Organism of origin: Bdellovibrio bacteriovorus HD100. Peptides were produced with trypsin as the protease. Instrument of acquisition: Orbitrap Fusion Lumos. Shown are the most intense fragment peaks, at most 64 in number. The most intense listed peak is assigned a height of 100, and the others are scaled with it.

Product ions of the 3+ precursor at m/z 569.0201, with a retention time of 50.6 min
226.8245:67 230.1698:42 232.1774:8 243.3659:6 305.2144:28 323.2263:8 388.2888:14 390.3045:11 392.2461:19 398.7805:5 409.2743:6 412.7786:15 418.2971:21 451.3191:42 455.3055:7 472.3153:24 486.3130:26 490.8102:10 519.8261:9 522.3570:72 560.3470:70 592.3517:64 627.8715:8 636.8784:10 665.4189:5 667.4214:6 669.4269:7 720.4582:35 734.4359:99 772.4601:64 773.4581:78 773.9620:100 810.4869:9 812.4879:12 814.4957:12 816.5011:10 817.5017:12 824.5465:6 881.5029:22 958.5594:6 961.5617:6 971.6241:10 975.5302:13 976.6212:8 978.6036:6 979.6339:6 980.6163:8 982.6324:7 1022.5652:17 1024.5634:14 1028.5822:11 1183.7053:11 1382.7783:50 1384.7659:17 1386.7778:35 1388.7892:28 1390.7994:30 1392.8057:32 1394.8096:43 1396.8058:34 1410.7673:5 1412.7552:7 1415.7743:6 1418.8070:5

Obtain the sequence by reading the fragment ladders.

With a charge of 3+, the precursor at m/z 569.0201 amounts to 1704.038 Da as a neutral molecule.

Here is the y series, read from the C-terminus and starting from water plus a proton (19.018):
y1 451.3191: +432.3013 = K(+304.21)
y2 522.3570: +71.0379 = A
y4 734.4359: +212.0789 = possibly D + P (order not shown)
y5 881.5029: +147.0670 = F
Delta mass, final y ion to intact peptide (MH+): 823.54 = possibly K(+304.21) + S, after taking off the terminal +304.21 (order not shown)

b-ion ladder, read starting at the N-terminus, from a single proton (1.007):
b1 392.2461: +391.2388 = S with the terminal +304.21
b2 824.5465: +432.3004 = K(+304.21)
b3 971.6241: +147.0776 = F
b5 1183.7053: +212.0812 = possibly D + P (order not shown)
Interval from the last b ion to the full peptide (MH+ less H2O): 503.33 = possibly A + K(+304.21) (order not shown)

Result: (tmtpro)-SK(tmtpro)F{212.0812}AK(tmtpro), incomplete where a mass is shown.

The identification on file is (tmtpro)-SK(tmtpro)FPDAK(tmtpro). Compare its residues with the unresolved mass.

- PD: calculated 212.080, observed 212.0812
The whole peptide comes to 1704.039 Da, against 1704.038 measured.

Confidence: confident, 98%
Fragment assignments:
  305.2144 tag ion
  392.2461 b1
  412.7786 b2++
  451.3191 y1
  486.3130 b3++
  522.3570 y2
  592.3517 b5++
  627.8715 b6++
  734.4359 y4
  824.5465 b2
  881.5029 y5
  971.6241 b3
  1183.7053 b5